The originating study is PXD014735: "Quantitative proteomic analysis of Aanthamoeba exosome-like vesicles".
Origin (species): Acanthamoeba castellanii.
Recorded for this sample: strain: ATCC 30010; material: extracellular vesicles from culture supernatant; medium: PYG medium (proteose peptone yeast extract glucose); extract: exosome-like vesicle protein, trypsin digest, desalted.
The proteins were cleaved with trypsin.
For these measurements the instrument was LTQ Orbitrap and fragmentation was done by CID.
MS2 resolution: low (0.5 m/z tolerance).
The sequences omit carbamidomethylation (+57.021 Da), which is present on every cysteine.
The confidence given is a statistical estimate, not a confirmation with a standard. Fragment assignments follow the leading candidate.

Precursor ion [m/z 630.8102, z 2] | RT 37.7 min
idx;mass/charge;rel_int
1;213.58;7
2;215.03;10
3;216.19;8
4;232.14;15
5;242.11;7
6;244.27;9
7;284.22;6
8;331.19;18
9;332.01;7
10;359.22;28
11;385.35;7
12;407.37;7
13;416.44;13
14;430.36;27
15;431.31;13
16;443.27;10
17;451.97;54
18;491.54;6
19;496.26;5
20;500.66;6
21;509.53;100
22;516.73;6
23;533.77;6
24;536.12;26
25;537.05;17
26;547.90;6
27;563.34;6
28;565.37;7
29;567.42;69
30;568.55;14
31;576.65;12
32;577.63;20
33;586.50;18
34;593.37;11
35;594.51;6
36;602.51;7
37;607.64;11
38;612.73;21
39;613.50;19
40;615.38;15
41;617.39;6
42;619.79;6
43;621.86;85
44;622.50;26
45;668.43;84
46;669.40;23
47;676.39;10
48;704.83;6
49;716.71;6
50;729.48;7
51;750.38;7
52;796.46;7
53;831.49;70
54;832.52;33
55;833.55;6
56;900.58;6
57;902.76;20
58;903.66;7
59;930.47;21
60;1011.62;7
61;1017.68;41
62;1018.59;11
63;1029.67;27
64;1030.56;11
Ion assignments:
232.14 → y2 +GR
567.42 → y5 +HVV
284.22 → y5^2
668.43 → y6 +T
831.49 → y7 +Y
902.76 → y8 +A
451.97 → y8^2
1017.68 → y9 +D
509.53 → y9^2
602.51 → y10^2 +W
244.27 → b2 +GW
359.22 → b3 +D
593.37 → b5 +AY
930.47 → b8 +THV
1029.67 → b9 +V
676.39 → b6-H2O
1011.62 → b9-H2O
565.37 → a5
331.19 → y3 or a3
416.44 → y7^2 or b7^2
430.36 → y4 or b4
621.86 → precursor-H2O^2
568.55 → y5 iso1
669.40 → y6 iso1
832.52 → y7 iso1
903.66 → y8 iso1
1018.59 → y9 iso1
1030.56 → b9 iso1
Ranking:
  GWDAYTHVVGR: 99%
Modified residues: none
Mass error: +0.9 ppm
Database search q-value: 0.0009